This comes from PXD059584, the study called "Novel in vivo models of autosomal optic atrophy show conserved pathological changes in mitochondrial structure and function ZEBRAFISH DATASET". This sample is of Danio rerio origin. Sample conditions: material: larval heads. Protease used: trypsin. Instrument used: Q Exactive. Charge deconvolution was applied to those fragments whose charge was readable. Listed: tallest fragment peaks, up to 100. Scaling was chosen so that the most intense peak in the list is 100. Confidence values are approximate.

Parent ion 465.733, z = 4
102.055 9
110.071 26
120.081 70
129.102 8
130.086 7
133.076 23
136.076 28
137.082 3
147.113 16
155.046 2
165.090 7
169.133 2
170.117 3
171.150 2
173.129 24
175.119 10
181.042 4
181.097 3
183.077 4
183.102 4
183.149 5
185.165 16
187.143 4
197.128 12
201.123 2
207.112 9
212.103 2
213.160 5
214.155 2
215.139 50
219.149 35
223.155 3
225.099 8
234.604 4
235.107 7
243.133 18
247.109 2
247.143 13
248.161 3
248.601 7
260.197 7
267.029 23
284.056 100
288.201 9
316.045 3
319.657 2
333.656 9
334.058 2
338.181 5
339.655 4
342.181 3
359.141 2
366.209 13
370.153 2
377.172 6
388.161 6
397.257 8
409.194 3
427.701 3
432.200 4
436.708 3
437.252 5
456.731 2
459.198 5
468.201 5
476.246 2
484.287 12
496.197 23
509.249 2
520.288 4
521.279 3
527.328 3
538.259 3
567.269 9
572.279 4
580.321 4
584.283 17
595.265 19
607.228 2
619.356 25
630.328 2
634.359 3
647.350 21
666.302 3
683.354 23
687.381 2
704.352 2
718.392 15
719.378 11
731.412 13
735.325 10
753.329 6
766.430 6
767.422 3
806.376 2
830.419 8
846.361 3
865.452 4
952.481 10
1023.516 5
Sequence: IEPNM[+15.9949]HVASFAYSHIK [almost certain]
Formula: C84H126N22O24S; Theoretical neutral mass: 1858.9036 Da; Intensity explained: 39%
Identified fragments:
m/z 102.055: E immonium
m/z 110.071: H immonium
m/z 120.081: F immonium
m/z 129.102: y1-H2O
m/z 130.086: y1-NH3
m/z 136.076: Y immonium
m/z 147.113: y1
m/z 215.139: a2
m/z 243.133: b2
m/z 260.197: y2
m/z 338.181: SHI internal
m/z 359.141: PNM[+15.9949] internal
m/z 370.153: YSH-H2O internal
m/z 388.161: YSH internal
m/z 397.257: y3
m/z 459.198: AYSH internal
m/z 484.287: y4
m/z 496.197: PNM[+15.9949]H internal
m/z 595.265: PNM[+15.9949]HV internal
m/z 630.328: y11 2+
m/z 647.350: y5
m/z 666.302: PNM[+15.9949]HVA internal
m/z 718.392: y6
m/z 865.452: y7
m/z 952.481: y8
m/z 1023.516: y9